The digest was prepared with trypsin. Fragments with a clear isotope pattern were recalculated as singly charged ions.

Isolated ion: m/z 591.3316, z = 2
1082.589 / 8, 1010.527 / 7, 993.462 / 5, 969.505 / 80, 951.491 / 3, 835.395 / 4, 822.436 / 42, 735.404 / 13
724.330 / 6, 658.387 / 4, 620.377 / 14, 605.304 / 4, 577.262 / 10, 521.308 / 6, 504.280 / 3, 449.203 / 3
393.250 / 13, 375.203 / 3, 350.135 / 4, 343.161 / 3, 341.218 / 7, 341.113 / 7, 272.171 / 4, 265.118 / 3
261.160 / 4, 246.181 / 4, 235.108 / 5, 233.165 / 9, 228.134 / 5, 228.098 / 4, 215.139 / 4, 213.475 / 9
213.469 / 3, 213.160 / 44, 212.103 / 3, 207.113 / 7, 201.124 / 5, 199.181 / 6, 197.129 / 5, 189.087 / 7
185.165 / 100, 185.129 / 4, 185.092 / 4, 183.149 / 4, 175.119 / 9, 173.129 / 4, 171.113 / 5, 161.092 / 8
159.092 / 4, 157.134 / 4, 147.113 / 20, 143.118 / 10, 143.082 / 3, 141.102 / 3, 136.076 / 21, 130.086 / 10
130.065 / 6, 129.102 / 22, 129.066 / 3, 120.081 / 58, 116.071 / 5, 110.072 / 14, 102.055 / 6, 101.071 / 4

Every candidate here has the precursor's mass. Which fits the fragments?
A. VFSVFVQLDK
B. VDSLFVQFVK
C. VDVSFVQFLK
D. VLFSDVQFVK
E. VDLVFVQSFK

D, i.e. VLFSDVQFVK. How many b and y ions does each candidate match? 2 for A, 6 for B, 2 for C, 10 for D and 2 for E.

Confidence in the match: 99%
Identified fragments:
101.071,imm(Q)
120.081,imm(F)
129.102,y_1-H2O
130.086,y_1-NH3
147.113,y_1
185.165,a_2
207.113,int. FS-CO
213.160,b_2
228.134,int. VQ
233.165,int. LF-CO
235.108,int. FS
246.181,y_2
261.160,int. LF
343.161,int. DVQ
350.135,int. FSD
375.203,int. VQF
393.250,y_3
449.203,int. FSDV
504.280,y_4-NH3
521.308,y_4
620.377,y_5
735.404,y_6
822.436,y_7
951.491,y_8-H2O
969.505,y_8
1082.589,y_9